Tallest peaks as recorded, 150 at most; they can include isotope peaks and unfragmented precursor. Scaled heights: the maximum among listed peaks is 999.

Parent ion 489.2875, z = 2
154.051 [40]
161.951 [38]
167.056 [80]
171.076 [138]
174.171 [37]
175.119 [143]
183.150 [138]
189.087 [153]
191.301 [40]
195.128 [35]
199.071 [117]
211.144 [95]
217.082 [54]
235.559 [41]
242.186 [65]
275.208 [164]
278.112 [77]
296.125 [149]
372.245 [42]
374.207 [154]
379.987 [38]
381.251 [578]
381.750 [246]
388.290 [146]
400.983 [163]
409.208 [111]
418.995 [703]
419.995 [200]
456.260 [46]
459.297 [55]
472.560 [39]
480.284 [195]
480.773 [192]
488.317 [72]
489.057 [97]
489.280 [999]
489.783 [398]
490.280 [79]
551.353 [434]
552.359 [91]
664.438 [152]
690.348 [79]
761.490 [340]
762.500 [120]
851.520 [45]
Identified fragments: 183.150 [int. PL-CO] | 189.087 [a2] | 199.071 [b2-H2O] | 211.144 [int. PL] | 217.082 [b2] | 242.186 [int. IK] | 275.208 [y2] | 296.125 [b3-H2O] | 374.207 [int. PLY] | 381.251 [y6²⁺] | 381.750 [y6²⁺ M+1] | 388.290 [y3] | 409.208 [b4-H2O] | 480.284 [p-H2O²⁺] | 480.773 [p-NH3²⁺] | 551.353 [y4] | 552.359 [y4 M+1] | 664.438 [y5] | 761.490 [y6] | 762.500 [y6 M+1]
Sequence: ESPLYIKK
Conf.: confident
Mods: none | Chemical formula: C46H76N10O13 | Monoisotopic mass: 976.5593 Da | Mass error: +1.1 ppm | Matched intensity: 50% | Bonds covered: 5 of 7 | From protein: Phenylalanine--tRNA ligase beta subunit (pheT, O67620) | Taxon: Aquifex aeolicus | Observed mass: 976.560 Da

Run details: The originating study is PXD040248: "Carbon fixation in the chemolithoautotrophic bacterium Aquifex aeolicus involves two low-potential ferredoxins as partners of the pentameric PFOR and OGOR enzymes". Sampled organism(s): Aquifex aeolicus. Recorded for this sample: strain: VF5; material: cells; medium: SME mineral medium with H2/CO2 and thiosulfate; time: late exponential phase; extract: soluble fraction. Proteins were proteolysed with trypsin. Measured on Q Exactive (HCD).